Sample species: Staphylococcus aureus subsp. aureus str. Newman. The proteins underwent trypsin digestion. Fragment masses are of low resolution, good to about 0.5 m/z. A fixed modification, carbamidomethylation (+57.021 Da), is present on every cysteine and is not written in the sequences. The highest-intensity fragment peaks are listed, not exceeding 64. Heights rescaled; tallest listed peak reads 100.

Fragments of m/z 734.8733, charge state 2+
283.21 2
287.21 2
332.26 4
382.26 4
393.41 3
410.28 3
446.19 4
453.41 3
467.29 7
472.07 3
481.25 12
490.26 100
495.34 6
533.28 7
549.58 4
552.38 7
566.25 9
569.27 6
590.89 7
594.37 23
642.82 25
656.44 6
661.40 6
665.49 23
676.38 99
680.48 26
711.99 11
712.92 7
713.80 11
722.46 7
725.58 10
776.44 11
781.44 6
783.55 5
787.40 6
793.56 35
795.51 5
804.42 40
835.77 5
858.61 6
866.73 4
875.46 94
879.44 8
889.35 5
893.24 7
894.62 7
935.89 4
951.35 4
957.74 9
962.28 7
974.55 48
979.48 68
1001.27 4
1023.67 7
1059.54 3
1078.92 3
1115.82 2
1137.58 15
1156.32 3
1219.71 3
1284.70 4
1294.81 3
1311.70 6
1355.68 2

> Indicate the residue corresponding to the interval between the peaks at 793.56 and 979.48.
The observed gap, 185.92, agrees with the residue mass of tryptophan (W), 186.08.

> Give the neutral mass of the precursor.
That works out to 1467.732 Da: (m/z − 1.00728) × 2.

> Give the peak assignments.
m/z 332.26: b3
m/z 467.29: a4
m/z 490.26: y4
m/z 495.34: b4
m/z 566.25: a5
m/z 569.27: y9^2
m/z 594.37: b5
m/z 642.82: y10^2
m/z 665.49: b6
m/z 676.38: y5
m/z 725.58: precursor-H2O^2
m/z 776.44: b7-NH3
m/z 787.40: y6-NH3
m/z 793.56: b7
m/z 804.42: y6
m/z 875.46: y7
m/z 974.55: y8
m/z 979.48: b8
m/z 1059.54: b9-NH3
m/z 1137.58: y9
m/z 1284.70: y10
m/z 1294.81: b11
m/z 1355.68: y11

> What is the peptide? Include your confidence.
* IAFYVAQWPMSR, near certain

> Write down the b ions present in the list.
b3, b4, b5, b6, b7, b8 and b11.

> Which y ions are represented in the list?
y4, y5, y6, y7, y8, y9, y10 and y11.